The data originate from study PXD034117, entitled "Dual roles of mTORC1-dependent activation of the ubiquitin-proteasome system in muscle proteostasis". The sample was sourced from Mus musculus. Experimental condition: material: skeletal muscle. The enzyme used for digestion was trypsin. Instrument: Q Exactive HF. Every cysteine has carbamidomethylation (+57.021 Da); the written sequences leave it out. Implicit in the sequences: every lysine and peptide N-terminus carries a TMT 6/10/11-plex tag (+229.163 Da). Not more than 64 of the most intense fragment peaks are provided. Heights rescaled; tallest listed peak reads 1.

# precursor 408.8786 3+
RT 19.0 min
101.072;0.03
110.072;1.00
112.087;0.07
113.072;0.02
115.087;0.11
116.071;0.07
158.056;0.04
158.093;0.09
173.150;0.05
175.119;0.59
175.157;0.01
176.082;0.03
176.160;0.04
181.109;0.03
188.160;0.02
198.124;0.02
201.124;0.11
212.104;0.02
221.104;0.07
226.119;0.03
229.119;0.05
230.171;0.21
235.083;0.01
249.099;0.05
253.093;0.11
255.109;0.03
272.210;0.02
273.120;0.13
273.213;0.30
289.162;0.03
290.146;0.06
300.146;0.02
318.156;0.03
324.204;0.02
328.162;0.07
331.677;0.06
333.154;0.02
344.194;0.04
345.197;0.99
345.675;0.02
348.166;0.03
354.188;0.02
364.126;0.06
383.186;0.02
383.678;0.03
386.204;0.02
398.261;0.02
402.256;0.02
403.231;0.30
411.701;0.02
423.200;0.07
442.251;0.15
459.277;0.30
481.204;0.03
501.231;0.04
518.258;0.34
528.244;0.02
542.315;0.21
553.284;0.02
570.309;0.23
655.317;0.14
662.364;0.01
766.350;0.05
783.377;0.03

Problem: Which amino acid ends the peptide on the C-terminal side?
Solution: The residue is arginine (R).

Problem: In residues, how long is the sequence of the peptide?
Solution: The peptide has 8 residues.

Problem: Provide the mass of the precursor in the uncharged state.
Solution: A neutral mass of 1223.614 Da follows from (m/z − 1.00728) × 3.

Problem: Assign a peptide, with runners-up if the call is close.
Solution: DPQHDLDR (confidence 0.99)

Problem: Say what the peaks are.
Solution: 101.072 [Q immonium], 110.072 [H immonium], 112.087 [R-NH3 immonium], 158.093 [y1-NH3], 175.119 [y1], 198.124 [PQ-CO internal], 201.124 [DL-CO internal], 226.119 [PQ internal], 229.119 [DL internal], 230.171 [cleaved tag], 253.093 [HD internal], 273.120 [y2-NH3], 290.146 [y2], 328.162 [y5++], 345.197 [b1], 345.675 [b4-NH3++], 354.188 [b4++], 383.186 [y6-H2O++], 383.678 [y6-NH3++], 386.204 [y3-NH3], 403.231 [y3], 411.701 [b5++], 442.251 [b2], 481.204 [HDLD internal], 501.231 [y4-NH3], 518.258 [y4], 542.315 [a3], 553.284 [b3-NH3], 570.309 [b3], 655.317 [y5], 766.350 [y6-NH3], 783.377 [y6]

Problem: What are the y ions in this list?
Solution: y1, y2, y3, y4, y5 and y6.

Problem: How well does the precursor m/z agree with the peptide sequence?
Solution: The calculated m/z comes out at 408.8772, for an error of +3.4 ppm.

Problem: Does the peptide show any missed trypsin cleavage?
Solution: Zero missed sites.

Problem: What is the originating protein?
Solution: Cytochrome b-c1 complex subunit Rieske, mitochondrial (Uqcrfs1, Q9CR68), residues 197 to 204.